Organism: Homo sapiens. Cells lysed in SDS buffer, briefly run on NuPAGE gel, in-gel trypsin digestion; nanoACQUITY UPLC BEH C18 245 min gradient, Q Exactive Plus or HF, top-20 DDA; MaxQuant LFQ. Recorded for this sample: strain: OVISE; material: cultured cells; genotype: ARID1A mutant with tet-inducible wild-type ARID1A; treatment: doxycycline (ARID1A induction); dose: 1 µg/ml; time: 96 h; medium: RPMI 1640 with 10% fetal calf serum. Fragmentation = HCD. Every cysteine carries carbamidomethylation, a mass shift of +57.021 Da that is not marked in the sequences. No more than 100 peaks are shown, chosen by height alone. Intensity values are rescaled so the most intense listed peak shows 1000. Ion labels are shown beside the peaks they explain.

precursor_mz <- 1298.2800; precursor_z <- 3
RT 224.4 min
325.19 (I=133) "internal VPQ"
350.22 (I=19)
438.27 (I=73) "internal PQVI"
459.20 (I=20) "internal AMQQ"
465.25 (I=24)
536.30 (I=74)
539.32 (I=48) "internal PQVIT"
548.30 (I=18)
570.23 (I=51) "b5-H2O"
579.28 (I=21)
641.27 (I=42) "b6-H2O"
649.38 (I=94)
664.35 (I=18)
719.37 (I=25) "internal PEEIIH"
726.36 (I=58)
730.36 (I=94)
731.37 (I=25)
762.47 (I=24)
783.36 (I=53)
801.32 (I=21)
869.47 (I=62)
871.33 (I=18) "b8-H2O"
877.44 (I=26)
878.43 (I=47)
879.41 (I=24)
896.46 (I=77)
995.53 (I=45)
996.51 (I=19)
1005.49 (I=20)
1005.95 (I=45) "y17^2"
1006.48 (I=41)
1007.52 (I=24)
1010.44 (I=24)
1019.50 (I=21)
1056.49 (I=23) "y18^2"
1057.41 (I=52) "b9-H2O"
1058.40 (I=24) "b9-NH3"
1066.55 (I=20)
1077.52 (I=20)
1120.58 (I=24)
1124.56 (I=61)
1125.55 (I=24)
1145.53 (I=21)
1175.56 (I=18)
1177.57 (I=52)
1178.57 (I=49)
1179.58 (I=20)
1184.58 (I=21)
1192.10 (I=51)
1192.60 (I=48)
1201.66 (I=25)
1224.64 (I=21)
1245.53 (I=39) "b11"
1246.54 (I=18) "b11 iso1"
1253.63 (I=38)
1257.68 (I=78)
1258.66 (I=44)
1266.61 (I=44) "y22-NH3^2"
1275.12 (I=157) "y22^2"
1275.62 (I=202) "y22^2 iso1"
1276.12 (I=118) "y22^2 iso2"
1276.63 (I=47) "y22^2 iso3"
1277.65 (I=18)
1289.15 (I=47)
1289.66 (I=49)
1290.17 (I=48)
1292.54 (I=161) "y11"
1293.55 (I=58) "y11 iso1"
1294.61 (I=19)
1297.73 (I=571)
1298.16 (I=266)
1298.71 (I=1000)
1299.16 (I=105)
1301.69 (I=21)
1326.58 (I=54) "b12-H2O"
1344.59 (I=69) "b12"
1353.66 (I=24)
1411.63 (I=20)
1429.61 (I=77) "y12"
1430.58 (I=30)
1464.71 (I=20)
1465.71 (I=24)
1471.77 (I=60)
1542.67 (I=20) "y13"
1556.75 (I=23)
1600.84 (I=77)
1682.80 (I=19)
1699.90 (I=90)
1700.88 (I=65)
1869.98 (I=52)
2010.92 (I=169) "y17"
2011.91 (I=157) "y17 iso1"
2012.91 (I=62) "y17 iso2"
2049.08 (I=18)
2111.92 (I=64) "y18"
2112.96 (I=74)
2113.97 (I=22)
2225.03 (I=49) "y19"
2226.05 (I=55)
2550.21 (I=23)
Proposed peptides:
* EAMQQADDWLGVPQVITPEEIIHPDVDEHSVMTY: 90%
Mods: none | Molecular formula: C171H258N42O58S2 | Theoretical neutral mass: 3891.7972 Da | Error: +5.4 ppm | Matched intensity: 32%